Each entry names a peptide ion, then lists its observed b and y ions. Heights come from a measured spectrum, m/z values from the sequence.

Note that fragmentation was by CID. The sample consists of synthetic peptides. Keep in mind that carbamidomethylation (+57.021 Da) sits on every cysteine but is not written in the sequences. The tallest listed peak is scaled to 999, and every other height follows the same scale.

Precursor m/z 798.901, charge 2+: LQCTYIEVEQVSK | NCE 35
234.145 28 y2
242.150 110 b2
333.213 61 y3
402.181 118 b3
461.272 125 y4
466.258 1 y8(2+)
503.228 38 b4
547.790 3 y9(2+)
590.314 318 y5
598.314 9 y10(2+)
666.292 189 b5
678.329 169 y11(2+)
689.383 281 y6
742.359 100 y12(2+)
779.376 184 b6
818.425 601 y7
908.418 100 b7
931.509 805 y8
1007.487 120 b8
1094.573 415 y9
1136.529 100 b9
1195.620 431 y10
1264.588 65 b10
1355.651 999 y11
1363.656 136 b11
1450.688 46 b12
1483.710 1 y12

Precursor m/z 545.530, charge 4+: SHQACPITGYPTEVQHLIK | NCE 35
187.144 1 y3(2+)
212.601 2 b4(2+)
213.471 2 y5(3+)
225.098 12 b2
246.494 1 y6(3+)
260.197 4 y2
289.508 2 y7(3+)
292.616 53 b5(2+)
323.191 1 y8(3+)
341.142 90 b6(2+)
353.157 9 b3
355.541 2 y9(3+)
369.237 6 y6(2+)
373.281 2 y3
397.684 276 b7(2+)
424.194 24 b4
428.903 1 y11(3+)
448.208 124 b8(2+)
462.586 76 y12(3+)
476.719 6 b9(2+)
484.282 5 y8(2+)
500.280 10 y13(3+)
510.340 25 y4
532.631 6 y14(3+)
532.809 519 y9(2+)
558.251 9 b10(2+)
584.225 178 b5
602.946 2 b16(3+)
606.777 1 b11(2+)
614.340 42 y10(2+)
638.398 6 y5
640.640 24 b17(3+)
642.851 213 y11(2+)
652.340 14 y17(3+)
657.301 3 b12(2+)
678.335 18 b18(3+)
681.277 8 b6
693.375 999 y12(2+)
721.822 2 b13(2+)
737.467 7 y6
749.917 14 y13(2+)
771.356 1 b14(2+)
794.361 20 b7
866.509 1 y7
878.459 1 y15(2+)
895.409 3 b8
903.915 1 b16(2+)
913.977 1 y16(2+)
952.431 3 b9
960.457 1 b17(2+)
978.006 1 y17(2+)
1046.536 1 y18(2+)
1064.610 4 y9
1115.494 1 b10

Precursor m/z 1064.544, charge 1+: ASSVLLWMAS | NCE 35
308.127 3 y3
345.177 11 b4
458.261 29 b5
494.207 37 y4
571.345 147 b6
607.291 56 y5
720.375 42 y6
757.424 370 b7
819.443 12 y7
888.465 472 b8
906.475 16 y8
959.502 999 b9
993.507 5 y9

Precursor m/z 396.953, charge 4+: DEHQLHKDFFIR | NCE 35
144.605 8 y2(2+)
175.119 49 y1
191.572 1 b3(2+)
218.139 51 y3(2+)
245.077 78 b2
255.601 5 b4(2+)
288.203 500 y2
291.674 39 y4(2+)
312.143 8 b5(2+)
321.512 45 y7(3+)
335.158 53 b8(3+)
349.187 1 y5(2+)
359.206 48 y8(3+)
380.672 67 b6(2+)
382.136 132 b3
384.181 105 b9(3+)
401.893 13 y9(3+)
413.235 61 y6(2+)
433.204 102 b10(3+)
435.271 177 y3
444.720 7 b7(2+)
447.579 999 y10(3+)
470.898 12 b11(3+)
481.764 194 y7(2+)
490.593 39 y11(3+)
502.233 58 b8(2+)
510.194 18 b4
538.306 20 y8(2+)
575.767 50 b9(2+)
582.340 54 y4
602.335 12 y9(2+)
623.278 5 b5
649.302 24 b10(2+)
697.367 50 y5
760.337 4 b6
825.462 7 y6

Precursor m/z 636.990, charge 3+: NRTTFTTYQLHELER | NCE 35
186.603 4 b3(2+)
209.126 4 y3(2+)
237.127 30 b4(2+)
271.151 17 b2
304.162 49 y2
310.661 4 b5(2+)
342.177 254 y5(2+)
361.185 10 b6(2+)
372.199 14 b3
398.719 50 y6(2+)
411.709 16 b7(2+)
417.246 207 y3
462.749 53 y7(2+)
473.247 44 b4
493.241 31 b8(2+)
544.280 172 y8(2+)
546.288 507 y4
557.270 43 b9(2+)
594.804 98 y9(2+)
613.812 69 b10(2+)
620.315 166 b5
645.328 9 y10(2+)
682.341 146 b11(2+)
683.347 999 y5
721.363 136 b6
746.863 200 b12(2+)
769.386 26 y12(2+)
796.431 524 y6
803.405 115 b13(2+)
819.910 78 y13(2+)
822.410 374 b7
867.926 278 b14(2+)
897.960 5 y14(2+)
924.490 250 y7
985.474 145 b8
1087.553 72 y8
1113.532 168 b9
1188.601 22 y9
1226.616 174 b10
1289.648 4 y10
1363.675 3 b11

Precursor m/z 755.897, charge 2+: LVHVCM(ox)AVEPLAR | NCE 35
246.156 12 y2
350.219 202 b3
359.240 12 y3
378.224 6 y7(2+)
414.199 8 b7(2+)
449.287 121 b4
456.293 469 y4
528.254 15 b9(2+)
531.757 11 y9(2+)
581.291 25 y10(2+)
585.336 211 y5
609.318 100 b5
633.323 14 b11(2+)
649.821 999 y11(2+)
684.404 130 y6
699.355 199 y12(2+)
827.390 84 b7
902.476 91 y8
926.459 182 b8
1055.501 357 b9
1062.507 482 y9
1152.554 10 b10
1161.575 243 y10
1265.638 26 b11
1298.634 24 y11
1336.675 97 b12

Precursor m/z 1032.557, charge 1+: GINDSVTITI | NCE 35
400.183 67 b4
447.281 9 y4
487.215 14 b5
546.350 6 y5
586.283 159 b6
633.382 13 y6
687.331 191 b7
748.409 20 y7
800.415 999 b8
862.452 28 y8
901.463 473 b9
975.536 5 y9

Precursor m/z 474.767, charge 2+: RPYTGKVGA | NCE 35
147.076 24 y2
246.145 124 y3
254.161 65 b2
259.640 1 b4(2+)
288.150 11 b5(2+)
348.190 13 y7(2+)
352.198 86 b6(2+)
374.240 20 y4
396.716 40 y8(2+)
401.732 999 b7(2+)
417.224 35 b3
430.243 404 b8(2+)
518.272 62 b4
532.309 15 y6
575.294 135 b5
695.372 20 y7
703.389 618 b6
792.425 99 y8
802.457 81 b7
859.478 3 b8

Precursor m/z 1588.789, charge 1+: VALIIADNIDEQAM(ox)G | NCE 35
510.365 26 b5
551.213 6 y5
581.402 41 b6
666.240 31 y6
696.429 37 b7
779.324 38 y7
810.472 228 b8
893.367 139 y8
923.556 532 b9
1008.394 116 y9
1038.583 194 b10
1079.431 274 y10
1167.626 412 b11
1192.515 222 y11
1295.684 819 b12
1305.599 116 y12
1366.721 999 b13
1418.683 80 y13
1513.757 715 b14

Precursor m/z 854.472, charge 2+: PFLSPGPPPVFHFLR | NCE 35
245.128 27 b2
288.203 16 y2
358.213 65 b3
435.271 43 y3
445.245 128 b4
458.264 16 y7(2+)
506.790 56 y8(2+)
542.297 32 b5
555.316 161 y9(2+)
572.330 68 y4
583.827 99 y10(2+)
599.319 60 b6
632.353 356 y11(2+)
637.340 25 b12(2+)
675.870 213 y12(2+)
696.372 111 b7
719.399 105 y5
732.411 82 y13(2+)
767.416 43 b14(2+)
793.424 22 b8
805.946 62 y14(2+)
818.467 74 y6
890.477 12 b9
915.520 59 y7
989.545 38 b10
1012.573 463 y8
1109.625 295 y9
1136.614 44 b11
1166.647 141 y10
1263.700 999 y11
1273.673 64 b12
1350.732 170 y12
1420.741 20 b13
1463.816 40 y13
1533.825 52 b14
1610.884 1 y14